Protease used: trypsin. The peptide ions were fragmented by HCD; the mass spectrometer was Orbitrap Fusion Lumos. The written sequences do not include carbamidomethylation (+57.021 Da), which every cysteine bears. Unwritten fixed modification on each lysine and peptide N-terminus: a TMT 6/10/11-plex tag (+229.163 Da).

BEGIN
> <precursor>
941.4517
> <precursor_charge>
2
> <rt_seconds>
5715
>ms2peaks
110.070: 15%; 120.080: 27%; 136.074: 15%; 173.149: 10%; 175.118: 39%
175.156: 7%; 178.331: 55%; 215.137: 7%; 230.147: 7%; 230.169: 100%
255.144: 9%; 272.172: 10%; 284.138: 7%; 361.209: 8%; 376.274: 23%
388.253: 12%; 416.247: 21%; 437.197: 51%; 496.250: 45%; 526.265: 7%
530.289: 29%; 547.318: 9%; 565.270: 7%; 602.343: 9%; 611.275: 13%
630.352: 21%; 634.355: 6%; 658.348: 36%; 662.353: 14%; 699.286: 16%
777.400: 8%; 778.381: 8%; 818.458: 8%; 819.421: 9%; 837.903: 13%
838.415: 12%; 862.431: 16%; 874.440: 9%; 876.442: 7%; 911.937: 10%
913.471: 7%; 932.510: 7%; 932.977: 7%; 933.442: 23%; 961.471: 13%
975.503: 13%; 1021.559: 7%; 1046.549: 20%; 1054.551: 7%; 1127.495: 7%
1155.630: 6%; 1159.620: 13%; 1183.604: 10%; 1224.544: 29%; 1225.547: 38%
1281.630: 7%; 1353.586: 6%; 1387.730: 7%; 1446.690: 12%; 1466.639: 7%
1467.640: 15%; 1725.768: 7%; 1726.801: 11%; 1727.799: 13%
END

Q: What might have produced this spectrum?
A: WNQPWLEFDMMR [0.99]

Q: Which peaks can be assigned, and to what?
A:
ion	m/z
imm F	120.080
y1+	175.118
cleaved tag	230.169
a1+	388.253
b1+	416.247
y3+	437.197
int PWLE	526.265
b2+	530.289
a3+	630.352
b3+	658.348
y5+	699.286
b6+	1054.551
y8+	1127.495
b7+	1183.604
y9+	1224.544
y9+ isotope	1225.547
y11+	1466.639